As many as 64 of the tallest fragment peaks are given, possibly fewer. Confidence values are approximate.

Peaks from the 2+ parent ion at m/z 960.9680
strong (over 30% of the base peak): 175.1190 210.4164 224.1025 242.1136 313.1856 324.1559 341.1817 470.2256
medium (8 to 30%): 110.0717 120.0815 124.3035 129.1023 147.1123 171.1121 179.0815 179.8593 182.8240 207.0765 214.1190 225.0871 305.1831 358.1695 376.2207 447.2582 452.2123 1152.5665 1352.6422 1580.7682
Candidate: (+42.01)-QAVEVAENSFNTAAAAASK, 55%
Peaks accounted for: 242.1136: b2+, 470.2256: b4+, 341.1817: b3+, 224.1025: b2-H2O+, 324.1559: b3-NH3+, 313.1856: a3+, 225.0871: b2-NH3+, 214.1190: a2+, 147.1123: y1+, 1352.6422: y14+, 129.1023: y1-H2O+, 1580.7682: y16+, 447.2582: y5+, 305.1831: y3+, 452.2123: b4-H2O+, 1152.5665: y12+, 171.1121: int AV, 120.0815: F immonium, 376.2207: y4+

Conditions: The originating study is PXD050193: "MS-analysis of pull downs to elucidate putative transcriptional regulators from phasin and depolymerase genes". The origin of the sample is Cupriavidus necator H16. Conditions of this sample: strain: Re2058/pCB113 (derived from H16); material: promoter pull-down eluate from crude protein extract; medium: mineral salts medium with canola oil and urea; treatment: promoter DNA pull-down. Protease for the digest: trypsin. For these measurements the instrument was Q Exactive HF. The software merged each recognised isotope cluster into one peak at charge 1.